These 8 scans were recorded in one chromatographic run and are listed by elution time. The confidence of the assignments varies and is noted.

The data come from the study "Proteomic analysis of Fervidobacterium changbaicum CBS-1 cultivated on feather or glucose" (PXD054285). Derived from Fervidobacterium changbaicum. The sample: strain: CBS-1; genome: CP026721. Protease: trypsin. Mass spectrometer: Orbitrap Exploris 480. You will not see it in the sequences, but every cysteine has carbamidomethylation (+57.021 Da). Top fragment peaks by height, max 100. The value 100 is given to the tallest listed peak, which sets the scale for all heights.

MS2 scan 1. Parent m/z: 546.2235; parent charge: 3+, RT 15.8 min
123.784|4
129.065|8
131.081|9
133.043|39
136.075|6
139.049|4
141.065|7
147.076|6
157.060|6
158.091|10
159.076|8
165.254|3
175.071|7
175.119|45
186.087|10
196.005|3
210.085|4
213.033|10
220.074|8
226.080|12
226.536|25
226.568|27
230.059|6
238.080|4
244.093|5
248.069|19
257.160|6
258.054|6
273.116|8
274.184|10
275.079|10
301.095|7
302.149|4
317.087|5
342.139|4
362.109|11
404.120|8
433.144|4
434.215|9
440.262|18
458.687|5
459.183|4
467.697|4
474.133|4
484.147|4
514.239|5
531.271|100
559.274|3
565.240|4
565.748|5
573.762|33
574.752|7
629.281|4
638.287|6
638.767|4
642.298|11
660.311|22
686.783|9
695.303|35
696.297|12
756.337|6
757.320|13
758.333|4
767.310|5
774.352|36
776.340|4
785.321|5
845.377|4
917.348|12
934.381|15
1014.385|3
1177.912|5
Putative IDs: not identified

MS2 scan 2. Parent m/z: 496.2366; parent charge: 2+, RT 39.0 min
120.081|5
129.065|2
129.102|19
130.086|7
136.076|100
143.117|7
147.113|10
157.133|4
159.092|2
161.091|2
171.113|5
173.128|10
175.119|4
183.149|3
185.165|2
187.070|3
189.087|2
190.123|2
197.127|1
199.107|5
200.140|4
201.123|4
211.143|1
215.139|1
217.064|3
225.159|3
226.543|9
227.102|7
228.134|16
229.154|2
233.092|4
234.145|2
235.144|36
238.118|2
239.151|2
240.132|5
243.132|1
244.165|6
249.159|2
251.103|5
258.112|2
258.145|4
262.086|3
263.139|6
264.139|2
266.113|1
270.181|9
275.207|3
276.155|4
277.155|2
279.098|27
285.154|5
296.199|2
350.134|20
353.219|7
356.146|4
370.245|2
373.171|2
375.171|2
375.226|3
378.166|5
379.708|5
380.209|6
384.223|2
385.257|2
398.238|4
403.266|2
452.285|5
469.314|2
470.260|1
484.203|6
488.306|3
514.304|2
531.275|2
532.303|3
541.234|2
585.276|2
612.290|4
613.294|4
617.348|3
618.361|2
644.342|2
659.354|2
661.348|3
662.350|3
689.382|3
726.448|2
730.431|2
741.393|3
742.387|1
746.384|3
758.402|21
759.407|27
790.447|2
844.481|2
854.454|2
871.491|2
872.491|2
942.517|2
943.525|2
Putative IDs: unassigned

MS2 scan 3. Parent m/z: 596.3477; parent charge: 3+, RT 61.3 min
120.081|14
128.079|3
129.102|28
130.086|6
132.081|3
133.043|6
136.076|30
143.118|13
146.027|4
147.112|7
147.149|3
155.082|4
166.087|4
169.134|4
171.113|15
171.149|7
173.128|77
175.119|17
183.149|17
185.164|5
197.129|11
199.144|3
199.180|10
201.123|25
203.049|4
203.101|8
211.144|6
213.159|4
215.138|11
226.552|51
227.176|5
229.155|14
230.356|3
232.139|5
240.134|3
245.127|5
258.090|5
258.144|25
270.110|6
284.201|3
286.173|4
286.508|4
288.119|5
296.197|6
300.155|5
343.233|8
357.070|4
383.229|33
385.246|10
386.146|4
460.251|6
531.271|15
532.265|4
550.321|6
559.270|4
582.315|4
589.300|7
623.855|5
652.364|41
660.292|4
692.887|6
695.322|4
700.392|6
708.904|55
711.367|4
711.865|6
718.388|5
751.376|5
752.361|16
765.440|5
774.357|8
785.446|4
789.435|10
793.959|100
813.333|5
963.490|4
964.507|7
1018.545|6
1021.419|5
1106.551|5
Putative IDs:
1. TVGIIGFGNIGREVAKR [90%]
Peak annotations: 175.119: y1 +R; 550.321: y10^2+; 623.855: y11^2+ +F; 652.364: y12^2+ +G; 708.904: y13^2+ +I; 765.440: y14^2+ +I; 793.959: y15^2+ +G; 201.123: b2 +TV; 258.144: b3 +G; 700.392: y13-NH3^2+; 785.446: y15-NH3^2+; 240.134: b3-H2O; 173.128: a2; 143.118: int(GI-CO); 171.113: int(GI); 199.180: int(II-CO); 227.176: int(II); 300.155: int(EVA); 120.081: Imm-F

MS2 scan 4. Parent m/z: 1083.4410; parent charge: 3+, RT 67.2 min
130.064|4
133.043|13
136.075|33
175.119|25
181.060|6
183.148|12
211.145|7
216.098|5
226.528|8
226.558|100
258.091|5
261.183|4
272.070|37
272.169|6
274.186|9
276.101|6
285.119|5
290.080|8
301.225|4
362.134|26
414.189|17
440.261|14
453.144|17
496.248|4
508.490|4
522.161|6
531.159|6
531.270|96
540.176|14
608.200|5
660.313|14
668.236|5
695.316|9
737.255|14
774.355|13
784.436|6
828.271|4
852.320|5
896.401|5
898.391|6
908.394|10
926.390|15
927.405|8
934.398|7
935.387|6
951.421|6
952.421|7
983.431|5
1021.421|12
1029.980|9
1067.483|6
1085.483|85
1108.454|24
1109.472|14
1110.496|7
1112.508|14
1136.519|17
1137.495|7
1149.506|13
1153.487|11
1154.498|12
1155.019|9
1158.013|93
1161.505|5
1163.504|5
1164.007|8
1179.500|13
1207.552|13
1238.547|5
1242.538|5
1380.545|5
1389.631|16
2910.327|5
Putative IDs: unidentified

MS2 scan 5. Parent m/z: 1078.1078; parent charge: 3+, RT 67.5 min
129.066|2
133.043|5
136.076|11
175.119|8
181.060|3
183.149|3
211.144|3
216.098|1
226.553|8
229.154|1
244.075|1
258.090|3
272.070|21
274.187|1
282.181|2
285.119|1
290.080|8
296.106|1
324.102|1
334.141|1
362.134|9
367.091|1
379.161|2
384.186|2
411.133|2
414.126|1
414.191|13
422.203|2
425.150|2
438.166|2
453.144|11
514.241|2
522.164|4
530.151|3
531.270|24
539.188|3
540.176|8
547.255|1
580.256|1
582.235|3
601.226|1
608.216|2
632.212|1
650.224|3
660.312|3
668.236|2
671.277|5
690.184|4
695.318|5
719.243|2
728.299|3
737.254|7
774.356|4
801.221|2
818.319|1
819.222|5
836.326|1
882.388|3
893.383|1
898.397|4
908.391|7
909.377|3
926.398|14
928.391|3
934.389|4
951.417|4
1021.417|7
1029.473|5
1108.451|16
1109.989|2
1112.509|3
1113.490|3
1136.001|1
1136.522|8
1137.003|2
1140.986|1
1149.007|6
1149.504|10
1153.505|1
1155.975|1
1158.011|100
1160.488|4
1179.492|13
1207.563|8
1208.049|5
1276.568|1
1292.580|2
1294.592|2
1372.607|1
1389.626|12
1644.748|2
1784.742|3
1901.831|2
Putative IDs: no confident match

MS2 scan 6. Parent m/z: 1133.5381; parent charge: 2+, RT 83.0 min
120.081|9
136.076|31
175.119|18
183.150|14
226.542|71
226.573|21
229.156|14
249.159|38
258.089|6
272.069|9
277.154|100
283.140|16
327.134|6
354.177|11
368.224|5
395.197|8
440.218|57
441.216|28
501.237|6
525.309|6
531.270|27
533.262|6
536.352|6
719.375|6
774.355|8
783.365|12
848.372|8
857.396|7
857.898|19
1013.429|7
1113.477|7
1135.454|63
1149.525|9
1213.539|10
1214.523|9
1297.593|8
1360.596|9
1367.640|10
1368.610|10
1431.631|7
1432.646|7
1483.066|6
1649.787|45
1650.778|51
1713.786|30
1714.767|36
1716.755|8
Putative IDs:
1. IYYIPGQAFTVDDSISSSM[+15.9949]R [90%]
Peak annotations: 175.119: y1 +R; 783.365: y7; 1013.429: y9 +DD; 1213.539: y11 +TV; 1360.596: y12 +F; 1431.631: y13 +A; 1713.786: y16 +PGQ; 857.396: y16^2+; 277.154: b2 +IY; 440.218: b3 +Y; 1367.640: y13-CH4SO; 1649.787: y16-CH4SO; 848.372: y16-H2O^2+; 249.159: a2; 283.140: int(PGQ); 354.177: int(PGQA); 120.081: Imm-F; 136.076: Imm-Y; 1432.646: y13 iso1; 1650.778: y16-CH4SO iso1

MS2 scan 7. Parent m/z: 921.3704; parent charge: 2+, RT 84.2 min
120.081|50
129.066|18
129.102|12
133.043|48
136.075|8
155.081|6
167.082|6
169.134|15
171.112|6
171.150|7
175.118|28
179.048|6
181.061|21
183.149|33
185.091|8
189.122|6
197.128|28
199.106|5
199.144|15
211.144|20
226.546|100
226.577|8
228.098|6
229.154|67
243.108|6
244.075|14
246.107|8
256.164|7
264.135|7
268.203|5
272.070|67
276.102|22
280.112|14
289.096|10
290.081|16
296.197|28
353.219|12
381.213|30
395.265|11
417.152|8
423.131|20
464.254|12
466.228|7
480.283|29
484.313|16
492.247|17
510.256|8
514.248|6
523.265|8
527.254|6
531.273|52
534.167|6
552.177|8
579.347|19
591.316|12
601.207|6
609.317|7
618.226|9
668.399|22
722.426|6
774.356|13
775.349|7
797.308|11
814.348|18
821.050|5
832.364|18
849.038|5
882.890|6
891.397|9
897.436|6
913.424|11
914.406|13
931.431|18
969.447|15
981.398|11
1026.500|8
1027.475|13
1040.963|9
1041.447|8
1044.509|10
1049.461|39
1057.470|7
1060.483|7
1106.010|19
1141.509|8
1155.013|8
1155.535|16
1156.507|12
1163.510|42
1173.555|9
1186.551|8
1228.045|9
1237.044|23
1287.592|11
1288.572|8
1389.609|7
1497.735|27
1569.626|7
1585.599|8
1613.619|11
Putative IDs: unassigned

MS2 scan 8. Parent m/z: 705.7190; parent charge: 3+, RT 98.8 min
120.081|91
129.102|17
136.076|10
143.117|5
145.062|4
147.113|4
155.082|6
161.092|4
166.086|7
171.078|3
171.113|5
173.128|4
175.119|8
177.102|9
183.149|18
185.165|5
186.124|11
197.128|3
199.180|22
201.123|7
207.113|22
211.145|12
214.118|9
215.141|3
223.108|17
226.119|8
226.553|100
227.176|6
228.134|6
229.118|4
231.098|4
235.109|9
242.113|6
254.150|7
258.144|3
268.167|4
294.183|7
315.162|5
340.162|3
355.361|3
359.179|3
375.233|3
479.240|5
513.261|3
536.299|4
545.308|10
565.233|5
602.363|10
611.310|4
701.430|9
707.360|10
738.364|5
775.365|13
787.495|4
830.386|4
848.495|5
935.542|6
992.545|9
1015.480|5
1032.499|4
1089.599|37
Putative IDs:
1. NVGGIIEETLPGSFVQVVTR [90%]
Peak annotations: 175.119: y1 +R; 375.233: y3 +VT; 602.363: y5 +QV; 701.430: y6 +V; 848.495: y7 +F; 935.542: y8 +S; 992.545: y9 +G; 1089.599: y10 +P; 545.308: y10^2+; 214.118: b2 +NV; 536.299: y10-H2O^2+; 186.124: a2; 228.134: int(GGI); 242.113: int(PGS); 268.167: int(LPG); 120.081: Imm-F